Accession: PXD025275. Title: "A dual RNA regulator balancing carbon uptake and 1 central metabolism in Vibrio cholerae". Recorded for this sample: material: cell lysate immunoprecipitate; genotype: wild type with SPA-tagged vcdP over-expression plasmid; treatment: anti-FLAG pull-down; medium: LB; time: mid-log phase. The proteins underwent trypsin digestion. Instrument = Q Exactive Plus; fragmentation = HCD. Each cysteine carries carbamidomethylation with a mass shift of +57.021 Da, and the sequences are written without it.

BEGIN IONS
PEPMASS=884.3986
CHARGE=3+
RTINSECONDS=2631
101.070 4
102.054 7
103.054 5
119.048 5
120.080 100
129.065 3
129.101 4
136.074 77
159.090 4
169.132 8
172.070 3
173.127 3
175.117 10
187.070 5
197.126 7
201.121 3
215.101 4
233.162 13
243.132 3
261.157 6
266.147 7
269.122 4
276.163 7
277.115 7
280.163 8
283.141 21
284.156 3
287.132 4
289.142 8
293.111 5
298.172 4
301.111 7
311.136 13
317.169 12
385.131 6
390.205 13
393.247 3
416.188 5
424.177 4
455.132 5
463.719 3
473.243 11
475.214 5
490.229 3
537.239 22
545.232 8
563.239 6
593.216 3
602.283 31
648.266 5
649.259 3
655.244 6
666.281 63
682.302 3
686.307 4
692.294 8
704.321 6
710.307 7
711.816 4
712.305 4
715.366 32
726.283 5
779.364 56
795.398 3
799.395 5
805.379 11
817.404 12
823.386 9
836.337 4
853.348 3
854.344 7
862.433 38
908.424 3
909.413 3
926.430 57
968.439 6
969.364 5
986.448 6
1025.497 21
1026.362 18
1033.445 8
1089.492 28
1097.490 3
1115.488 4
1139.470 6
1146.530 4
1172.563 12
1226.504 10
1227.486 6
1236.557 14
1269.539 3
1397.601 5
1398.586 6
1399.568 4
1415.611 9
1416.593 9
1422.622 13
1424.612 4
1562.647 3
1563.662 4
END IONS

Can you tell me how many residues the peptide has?
Residues: 22.

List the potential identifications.
GAGTFEFLYENGEFYFIEM(+15.99)NTR
Assignment confidence: 0.99
Runners-up: none

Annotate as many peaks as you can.
101.07 -> a2; 102.05 -> immonium E; 120.08 -> immonium F; 129.07 -> b2; 136.07 -> immonium Y; 172.07 -> int(NG); 175.12 -> y1; 187.07 -> int(GE); 233.16 -> int(FL-CO); 243.13 -> int(IE); 261.16 -> int(FL); 269.12 -> y4++; 276.16 -> y2; 277.12 -> int(FE); 283.14 -> int(FY-CO); 287.13 -> b4; 293.11 -> int(YE); 301.11 -> int(ENG); 311.14 -> int(FY); 390.21 -> y3; 416.19 -> b5-H2O; 463.72 -> y7++; 473.24 -> y4-CH4SO; 537.24 -> y4; 545.23 -> b6-H2O; 563.24 -> b6; 602.28 -> y5-CH4SO; 648.27 -> y5-H2O; 649.26 -> y5-NH3; 666.28 -> y5; 692.29 -> b7-H2O; 710.31 -> b7; 711.82 -> y11++; 715.37 -> y6-CH4SO; 779.36 -> y6; 795.40 -> a8; 805.38 -> b8-H2O; 823.39 -> b8; 862.43 -> y7-CH4SO; 908.42 -> y7-H2O; 926.43 -> y7; 968.44 -> b9-H2O; 986.45 -> b9; 1025.50 -> y8-CH4SO; 1089.49 -> y8; 1097.49 -> b10-H2O; 1115.49 -> b10; 1172.56 -> y9-CH4SO; 1236.56 -> y9; 1269.54 -> b12-NH3; 1422.62 -> y11

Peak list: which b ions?
b2, b4, b6, b7, b8, b9 and b10.

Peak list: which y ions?
y1, y2, y3, y4, y5, y6, y7, y8, y9 and y11.

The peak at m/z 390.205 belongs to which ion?
The signal at m/z 390.205 is annotated y3: the last 3 residues (NTR), charge 1+.